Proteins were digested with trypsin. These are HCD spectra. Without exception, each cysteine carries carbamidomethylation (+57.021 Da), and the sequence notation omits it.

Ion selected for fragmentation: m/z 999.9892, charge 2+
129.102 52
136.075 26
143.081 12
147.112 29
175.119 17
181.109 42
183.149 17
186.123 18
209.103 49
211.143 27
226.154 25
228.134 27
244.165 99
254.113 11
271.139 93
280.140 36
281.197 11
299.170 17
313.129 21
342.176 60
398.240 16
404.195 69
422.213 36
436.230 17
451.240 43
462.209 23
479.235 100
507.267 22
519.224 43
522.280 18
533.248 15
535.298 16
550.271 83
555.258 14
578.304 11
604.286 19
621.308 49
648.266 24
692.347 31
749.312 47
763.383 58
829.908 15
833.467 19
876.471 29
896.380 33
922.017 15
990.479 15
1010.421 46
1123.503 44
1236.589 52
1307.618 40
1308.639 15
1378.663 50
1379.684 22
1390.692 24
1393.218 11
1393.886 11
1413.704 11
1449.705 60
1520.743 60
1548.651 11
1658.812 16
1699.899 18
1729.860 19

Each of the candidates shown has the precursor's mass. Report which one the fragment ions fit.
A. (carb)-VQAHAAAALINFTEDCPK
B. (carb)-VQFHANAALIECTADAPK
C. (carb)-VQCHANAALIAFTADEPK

A

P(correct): 0.99
Peak assignments: 147.112 y1, 244.165 y2, 404.195 y3, 519.224 y4, 648.266 y5, 749.312 y6, 896.380 y7, 1010.421 y8, 1123.503 y9, 1236.589 y10, 1307.618 y11, 1378.663 y12, 1449.705 y13, 1520.743 y14, 143.081 b1, 271.139 b2, 342.176 b3, 479.235 b4, 550.271 b5, 621.308 b6, 692.347 b7, 763.383 b8, 876.471 b9, 129.102 y1-H2O, 226.154 y2-H2O, 254.113 b2-NH3, 462.209 b4-NH3, 533.248 b5-NH3, 604.286 b6-NH3, 451.240 a4, 522.280 a5, 181.109 int. AH-CO, 209.103 int. AH, 228.134 int. IN, 280.140 int. AHA